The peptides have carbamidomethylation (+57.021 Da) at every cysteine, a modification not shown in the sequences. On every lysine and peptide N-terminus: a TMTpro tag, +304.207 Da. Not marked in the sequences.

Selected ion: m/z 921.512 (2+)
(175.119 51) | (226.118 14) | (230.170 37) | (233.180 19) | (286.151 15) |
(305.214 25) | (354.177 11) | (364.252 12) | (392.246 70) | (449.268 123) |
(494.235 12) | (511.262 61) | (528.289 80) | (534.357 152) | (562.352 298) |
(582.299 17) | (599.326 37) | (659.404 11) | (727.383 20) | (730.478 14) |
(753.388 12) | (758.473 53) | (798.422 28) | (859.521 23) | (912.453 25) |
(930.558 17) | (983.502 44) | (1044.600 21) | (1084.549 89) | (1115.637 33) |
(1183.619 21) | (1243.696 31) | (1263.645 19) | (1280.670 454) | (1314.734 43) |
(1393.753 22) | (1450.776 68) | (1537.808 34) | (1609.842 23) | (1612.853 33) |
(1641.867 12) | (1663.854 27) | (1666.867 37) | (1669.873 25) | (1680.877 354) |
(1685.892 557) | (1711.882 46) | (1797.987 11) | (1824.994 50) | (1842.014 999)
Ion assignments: y1 at 175.119, int(PQ) at 226.118, y2-NH3 at 286.151, whole tag at 305.214, int(PQQ) at 354.177, a1 at 364.252, b1 at 392.246, b2 at 449.268, y4-NH3 at 511.262, y4 at 528.289, a3 at 534.357, b3 at 562.352, y5-NH3 at 582.299, y5 at 599.326, b4 at 659.404, y6 at 727.383, a5 at 730.478, b5 at 758.473, y7 at 798.422, b6 at 859.521, b7 at 930.558, y9 at 983.502, b8 at 1044.600, y10 at 1084.549, b9 at 1115.637, y11 at 1183.619, b10 at 1243.696, y12-NH3 at 1263.645, y12 at 1280.670, b11 at 1314.734, y13 at 1393.753, y14 at 1450.776, p at 1842.014
What it could be: {"SGLPVTANAQAPQQR": "99%"}
Bond coverage: 12 of 14; Protein's organism: Python bivittatus; Neutral mass: 1841.009 Da

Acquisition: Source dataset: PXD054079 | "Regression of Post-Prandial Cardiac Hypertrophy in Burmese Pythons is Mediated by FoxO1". The sample originates from Python bivittatus. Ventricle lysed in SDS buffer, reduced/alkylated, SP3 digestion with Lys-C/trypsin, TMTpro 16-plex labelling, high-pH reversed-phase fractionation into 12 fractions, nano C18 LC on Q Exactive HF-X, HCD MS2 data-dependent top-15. Sample details: material: heart ventricle tissue; mixed: pooled feeding timepoints (TMT multiplex). For digestion, trypsin was used. The experiment used Q Exactive HF-X as its mass spectrometer. Fragment peaks have been charge-reduced to 1+ wherever their charge could be determined.